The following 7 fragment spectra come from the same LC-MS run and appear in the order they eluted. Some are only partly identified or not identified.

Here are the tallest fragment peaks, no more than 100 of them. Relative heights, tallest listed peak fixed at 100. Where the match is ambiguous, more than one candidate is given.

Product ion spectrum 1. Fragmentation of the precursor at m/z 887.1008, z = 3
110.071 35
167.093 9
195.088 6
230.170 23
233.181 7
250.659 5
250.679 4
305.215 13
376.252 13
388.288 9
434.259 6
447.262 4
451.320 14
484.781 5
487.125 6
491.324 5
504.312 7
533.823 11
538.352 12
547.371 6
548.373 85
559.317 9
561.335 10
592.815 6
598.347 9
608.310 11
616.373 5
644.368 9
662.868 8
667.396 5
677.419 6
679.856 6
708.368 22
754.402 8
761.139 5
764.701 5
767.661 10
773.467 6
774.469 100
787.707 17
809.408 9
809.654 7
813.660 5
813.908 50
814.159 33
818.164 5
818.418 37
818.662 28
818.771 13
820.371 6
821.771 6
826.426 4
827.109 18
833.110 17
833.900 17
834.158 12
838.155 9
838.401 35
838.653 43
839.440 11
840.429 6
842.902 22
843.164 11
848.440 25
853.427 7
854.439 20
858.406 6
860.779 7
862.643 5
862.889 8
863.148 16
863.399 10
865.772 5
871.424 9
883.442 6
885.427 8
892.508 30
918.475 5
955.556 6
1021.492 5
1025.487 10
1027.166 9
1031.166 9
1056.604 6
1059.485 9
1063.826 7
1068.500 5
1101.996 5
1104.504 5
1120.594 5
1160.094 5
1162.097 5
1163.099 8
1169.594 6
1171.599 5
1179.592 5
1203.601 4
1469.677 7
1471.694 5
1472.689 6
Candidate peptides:
1. (tmtpro)-AQGM(ox)PTLTS(ph)TSSEGHPEPK(tmtpro) (confidence 25%)
2. (tmtpro)-AQGM(ox)PTLTSTS(ph)SEGHPEPK(tmtpro) (confidence 25%)
3. (tmtpro)-AQGM(ox)PT(ph)LTSTSSEGHPEPK(tmtpro) (confidence 15%)
4. (tmtpro)-AQGM(ox)PTLTST(ph)SSEGHPEPK(tmtpro) (confidence 15%)
Labelled peaks for the first candidate:
451.32	y(1)
548.37	y(2)
677.42	y(3)
774.47	y(4)
484.78	y(6)^2
592.82	y(8)^2
376.25	b(1)
504.31	b(2)
561.34	b(3)
708.37	b(4)
1120.59	b(8)
447.26	y(5)-H2O^2
644.37	b(4)-CH4SO
955.56	b(7)-CH4SO
1056.60	b(8)-CH4SO
854.44	p-H3PO4^3
865.77	p-CH4SO^3
110.07	imm H
305.22	intact tag

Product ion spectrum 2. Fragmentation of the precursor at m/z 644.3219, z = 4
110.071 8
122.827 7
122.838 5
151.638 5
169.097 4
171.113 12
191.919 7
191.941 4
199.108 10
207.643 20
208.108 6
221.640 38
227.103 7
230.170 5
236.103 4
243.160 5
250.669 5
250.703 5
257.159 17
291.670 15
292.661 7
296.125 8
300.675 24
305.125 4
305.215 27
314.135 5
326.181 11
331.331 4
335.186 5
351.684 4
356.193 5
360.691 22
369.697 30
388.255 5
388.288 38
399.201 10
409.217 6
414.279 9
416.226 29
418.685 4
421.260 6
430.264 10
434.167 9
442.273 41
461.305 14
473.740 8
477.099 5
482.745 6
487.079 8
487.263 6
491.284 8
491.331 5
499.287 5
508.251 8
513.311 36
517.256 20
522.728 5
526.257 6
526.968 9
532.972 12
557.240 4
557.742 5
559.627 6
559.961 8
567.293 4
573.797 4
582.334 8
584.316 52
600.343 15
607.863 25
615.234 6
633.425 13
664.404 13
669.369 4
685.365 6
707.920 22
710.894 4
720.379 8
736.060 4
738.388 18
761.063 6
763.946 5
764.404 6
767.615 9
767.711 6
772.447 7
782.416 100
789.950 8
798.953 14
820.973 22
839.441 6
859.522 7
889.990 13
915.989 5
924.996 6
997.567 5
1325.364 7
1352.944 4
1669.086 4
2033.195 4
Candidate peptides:
1. (tmtpro)-HASS(ph)S(ph)PESLK(tmtpro)PTPAPGSR (confidence 95%)
Theoretical neutral mass: 2573.2537 Da
Labelled peaks:
416.23	y(4)
487.26	y(5)
584.32	y(6)
292.66	y(6)^2
685.37	y(7)
782.42	y(8)
607.86	y(9)^2
664.40	y(10)^2
707.92	y(11)^2
772.45	y(12)^2
820.97	y(13)^2
442.27	b(1)
221.64	b(1)^2
513.31	b(2)
257.16	b(2)^2
600.34	b(3)
300.68	b(3)^2
399.20	y(4)-NH3
567.29	y(6)-NH3
764.40	y(8)-H2O
582.33	b(3)-H2O
291.67	b(3)-H2O^2
669.37	b(4)-H3PO4
335.19	b(4)-H3PO4^2
418.69	b(5)-H3PO4^2
615.23	b(8)-H2O^2
414.28	a(1)
169.10	int(PA)
171.11	int(PT-CO)
199.11	int(PT)
227.10	int(PE)
296.13	int(PES-H2O)
314.14	int(PES)
633.43	int(SLK(tmtpro))
859.52	int(PESLK(tmtpro))
110.07	imm H
305.22	intact tag

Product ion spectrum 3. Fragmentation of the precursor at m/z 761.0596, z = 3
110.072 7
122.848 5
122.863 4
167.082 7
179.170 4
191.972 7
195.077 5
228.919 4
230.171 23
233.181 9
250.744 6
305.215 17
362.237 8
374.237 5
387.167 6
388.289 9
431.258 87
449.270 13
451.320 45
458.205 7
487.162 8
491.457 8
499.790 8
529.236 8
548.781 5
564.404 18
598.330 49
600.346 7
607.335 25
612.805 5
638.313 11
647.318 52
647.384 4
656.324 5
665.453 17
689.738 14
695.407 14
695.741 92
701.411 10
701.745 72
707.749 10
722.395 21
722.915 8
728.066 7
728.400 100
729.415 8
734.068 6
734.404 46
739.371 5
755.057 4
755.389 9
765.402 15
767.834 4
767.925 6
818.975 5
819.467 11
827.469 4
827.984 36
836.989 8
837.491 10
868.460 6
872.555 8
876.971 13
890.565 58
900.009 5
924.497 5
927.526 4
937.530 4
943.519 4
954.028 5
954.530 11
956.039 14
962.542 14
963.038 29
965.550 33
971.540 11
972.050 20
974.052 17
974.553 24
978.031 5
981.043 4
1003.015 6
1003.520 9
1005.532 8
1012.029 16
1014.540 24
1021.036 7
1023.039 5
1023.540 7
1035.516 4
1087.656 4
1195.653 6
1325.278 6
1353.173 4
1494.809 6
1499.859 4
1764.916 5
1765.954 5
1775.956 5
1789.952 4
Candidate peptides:
1. (tmtpro)-GS(ph)PLSNRQS(ph)PQTLK(tmtpro) (confidence 99%)
Theoretical neutral mass: 2280.1526 Da
Labelled peaks:
451.32	y(1)
564.40	y(2)
665.45	y(3)
890.57	y(5)
876.97	y(12)^2
362.24	b(1)
529.24	b(2)
739.37	b(4)
548.78	b(7)^2
612.81	b(8)^2
872.56	y(5)-H2O
1087.66	y(7)-H3PO4
722.92	y(10)-H3PO4^2
827.98	y(12)-H3PO4^2
868.46	y(12)-NH3^2
431.26	b(2)-H3PO4
499.79	b(7)-H3PO4^2
647.32	b(9)-H3PO4^2
755.06	p-H2O^3
755.39	p-NH3^3
305.22	intact tag

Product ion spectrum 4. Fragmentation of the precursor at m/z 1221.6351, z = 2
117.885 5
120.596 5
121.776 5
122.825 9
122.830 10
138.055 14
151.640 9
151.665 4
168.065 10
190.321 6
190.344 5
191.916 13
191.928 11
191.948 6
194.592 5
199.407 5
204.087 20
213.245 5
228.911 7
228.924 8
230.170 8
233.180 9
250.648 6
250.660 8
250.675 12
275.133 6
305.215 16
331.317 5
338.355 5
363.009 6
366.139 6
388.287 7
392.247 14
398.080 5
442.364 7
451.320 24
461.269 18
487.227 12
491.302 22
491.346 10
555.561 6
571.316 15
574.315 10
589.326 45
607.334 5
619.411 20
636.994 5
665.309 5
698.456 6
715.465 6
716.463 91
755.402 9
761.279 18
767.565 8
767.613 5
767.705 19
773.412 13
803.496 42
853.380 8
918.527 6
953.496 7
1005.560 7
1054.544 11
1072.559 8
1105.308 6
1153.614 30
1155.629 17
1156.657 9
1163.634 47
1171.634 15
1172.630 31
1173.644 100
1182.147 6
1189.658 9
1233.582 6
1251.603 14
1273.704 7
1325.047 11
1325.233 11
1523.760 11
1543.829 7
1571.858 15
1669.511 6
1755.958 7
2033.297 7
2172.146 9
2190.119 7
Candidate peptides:
1. (tmtpro)-SS(ph)QPSPTTVPASDSPPAK(tmtpro) (confidence 60%)
2. (tmtpro)-SSQPS(ph)PTTVPASDSPPAK(tmtpro) (confidence 35%)
Labelled peaks for the first candidate:
451.32	y(1)
619.41	y(3)
716.46	y(4)
803.50	y(5)
918.53	y(6)
1005.56	y(7)
1173.64	y(9)
1571.86	y(13)
1755.96	y(15)
392.25	b(1)
698.46	y(4)-H2O
1155.63	y(9)-H2O
461.27	b(2)-H3PO4
589.33	b(3)-H3PO4
773.41	b(5)-H3PO4
853.38	b(5)-H2O
1072.56	b(8)-H3PO4
1171.63	b(9)-H3PO4
1251.60	b(9)-H2O
1172.63	p-H3PO4^2
305.22	intact tag

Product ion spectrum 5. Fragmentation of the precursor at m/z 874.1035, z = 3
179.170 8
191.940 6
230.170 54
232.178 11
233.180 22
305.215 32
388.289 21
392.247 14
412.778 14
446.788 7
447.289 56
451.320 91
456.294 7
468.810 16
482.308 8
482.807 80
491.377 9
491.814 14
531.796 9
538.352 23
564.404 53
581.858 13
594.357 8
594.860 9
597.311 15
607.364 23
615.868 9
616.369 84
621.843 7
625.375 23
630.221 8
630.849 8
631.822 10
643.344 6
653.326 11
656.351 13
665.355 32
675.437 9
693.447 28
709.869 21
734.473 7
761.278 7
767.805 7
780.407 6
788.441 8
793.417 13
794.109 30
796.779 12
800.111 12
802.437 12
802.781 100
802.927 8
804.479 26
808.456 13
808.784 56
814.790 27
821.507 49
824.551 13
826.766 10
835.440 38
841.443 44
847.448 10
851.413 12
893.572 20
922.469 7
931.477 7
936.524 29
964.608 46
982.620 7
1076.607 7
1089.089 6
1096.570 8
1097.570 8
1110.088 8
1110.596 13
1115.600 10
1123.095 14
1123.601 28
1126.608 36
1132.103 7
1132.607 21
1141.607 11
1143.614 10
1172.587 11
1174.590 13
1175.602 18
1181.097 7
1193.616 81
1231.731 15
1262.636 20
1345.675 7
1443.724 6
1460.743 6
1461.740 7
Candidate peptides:
1. (tmtpro)-SK(tmtpro)S(ph)APTS(ph)PC(cam)DQELK(tmtpro) (confidence 98%)
Theoretical neutral mass: 2619.2838 Da
Labelled peaks:
451.32	y(1)
564.40	y(2)
693.45	y(3)
821.51	y(4)
936.52	y(5)
1096.57	y(6)
1193.62	y(7)
597.31	y(7)^2
392.25	b(1)
824.55	b(2)
412.78	b(2)^2
531.80	b(4)^2
630.85	b(6)^2
675.44	y(3)-H2O
804.48	y(4)-NH3
1175.60	y(7)-H2O
1262.64	y(8)-H3PO4
631.82	y(8)-H3PO4^2
1460.74	y(10)-H3PO4
893.57	b(3)-H3PO4
447.29	b(3)-H3PO4^2
964.61	b(4)-H3PO4
482.81	b(4)-H3PO4^2
581.86	b(6)-H3PO4^2
621.84	b(6)-H2O^2
665.36	b(7)-H3PO4^2
851.41	b(10)-H3PO4^2
841.44	p-H3PO4^3
630.22	int(PC(cam)DQE)
305.22	intact tag
1097.57	y(6)+i
1461.74	y(10)-H3PO4+i

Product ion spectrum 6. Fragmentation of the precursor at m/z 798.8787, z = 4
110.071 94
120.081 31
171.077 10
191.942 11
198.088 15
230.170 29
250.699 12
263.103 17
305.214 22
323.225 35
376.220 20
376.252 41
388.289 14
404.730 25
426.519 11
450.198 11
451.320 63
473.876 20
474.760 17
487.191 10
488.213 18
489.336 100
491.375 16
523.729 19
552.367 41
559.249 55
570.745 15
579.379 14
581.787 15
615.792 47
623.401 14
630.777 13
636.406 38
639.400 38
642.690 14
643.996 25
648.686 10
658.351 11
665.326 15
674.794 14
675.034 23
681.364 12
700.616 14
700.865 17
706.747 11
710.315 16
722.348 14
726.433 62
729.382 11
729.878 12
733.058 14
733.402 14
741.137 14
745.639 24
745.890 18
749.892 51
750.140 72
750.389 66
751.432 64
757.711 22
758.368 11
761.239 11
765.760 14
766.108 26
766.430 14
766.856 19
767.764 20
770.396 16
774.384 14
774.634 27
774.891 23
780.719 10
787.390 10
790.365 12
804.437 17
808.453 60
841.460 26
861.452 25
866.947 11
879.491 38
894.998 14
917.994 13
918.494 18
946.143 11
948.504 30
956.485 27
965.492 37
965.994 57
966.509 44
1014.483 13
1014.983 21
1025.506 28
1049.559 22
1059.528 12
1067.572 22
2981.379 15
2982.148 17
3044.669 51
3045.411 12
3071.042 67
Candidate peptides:
1. (tmtpro)-AIFDGASTPTHHLS(ph)LHS(ph)DDSSTK(tmtpro) (confidence 95%)
Theoretical neutral mass: 3191.4823 Da
Labelled peaks:
451.32	y(1)
552.37	y(2)
639.40	y(3)
726.43	y(4)
841.46	y(5)
956.49	y(6)
630.78	y(8)^2
376.25	b(1)
489.34	b(2)
636.41	b(3)
751.43	b(4)
808.45	b(5)
879.49	b(6)
1067.57	b(8)
770.40	b(12)^2
1025.51	y(7)-H3PO4
581.79	y(8)-H3PO4^2
1014.48	y(15)-H3PO4^2
948.50	b(7)-H2O
1049.56	b(8)-H2O
861.45	b(14)-H3PO4^2
917.99	b(15)-H3PO4^2
774.38	p-H3PO4^4
110.07	imm H
120.08	imm F
305.21	intact tag
774.63	p-H3PO4^4+i
774.89	p-H3PO4^4+2i
918.49	b(15)-H3PO4^2+i
1014.98	y(15)-H3PO4^2+i

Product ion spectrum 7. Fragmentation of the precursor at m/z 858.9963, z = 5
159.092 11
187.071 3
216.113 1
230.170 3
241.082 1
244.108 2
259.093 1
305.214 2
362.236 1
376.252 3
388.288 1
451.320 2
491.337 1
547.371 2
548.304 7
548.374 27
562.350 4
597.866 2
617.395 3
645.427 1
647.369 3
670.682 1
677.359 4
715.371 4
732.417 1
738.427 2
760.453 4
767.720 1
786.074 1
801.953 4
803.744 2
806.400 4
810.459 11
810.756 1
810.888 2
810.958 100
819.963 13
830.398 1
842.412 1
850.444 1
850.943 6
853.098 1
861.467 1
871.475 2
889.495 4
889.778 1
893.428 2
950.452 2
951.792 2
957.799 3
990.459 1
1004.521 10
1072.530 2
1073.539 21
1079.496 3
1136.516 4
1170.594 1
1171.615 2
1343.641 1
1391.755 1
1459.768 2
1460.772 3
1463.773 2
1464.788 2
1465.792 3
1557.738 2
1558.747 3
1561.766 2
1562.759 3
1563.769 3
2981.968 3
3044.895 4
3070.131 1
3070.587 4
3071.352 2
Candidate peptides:
1. (tmtpro)-GWEESGEGWGEEEAS(ph)LETSDHEGSHAPQPRPPK(tmtpro) (confidence 45%)
2. (tmtpro)-GWEESGEGWGEEEASLETS(ph)DHEGSHAPQPRPPK(tmtpro) (confidence 35%)
3. (tmtpro)-GWEESGEGWGEEEASLET(ph)SDHEGSHAPQPRPPK(tmtpro) (confidence 20%)
Labelled peaks for the first candidate:
451.32	y(1)
548.37	y(2)
645.43	y(3)
562.35	y(7)^2
597.87	y(8)^2
738.43	y(11)^2
871.48	y(13)^2
842.41	y(20)^3
990.46	y(24)^3
362.24	b(1)
677.36	b(3)
806.40	b(4)
893.43	b(5)
950.45	b(6)
1079.50	b(7)
1136.52	b(8)
1557.74	y(26)-H3PO4^2
159.09	imm W
305.21	intact tag

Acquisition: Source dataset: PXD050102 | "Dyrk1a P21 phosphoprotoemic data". Sample source (organism): Mus musculus. The study characterises knock-in mice carrying a human autism-linked Dyrk1a frameshift mutation (I48K) and tests whether early chronic lithium treatment rescues their phenotypes. Whole-brain phospho-proteomes were compared between wild-type and mutant mice, vehicle- or lithium-treated, at postnatal day 21. Only two fraction runs are deposited, so each run likely holds several conditions. Experimental condition: material: whole brain; time: postnatal day 21; extract: phosphopeptide immunoaffinity enrichment. Digestion enzyme: trypsin. Instrument = Orbitrap Fusion; fragmentation = HCD.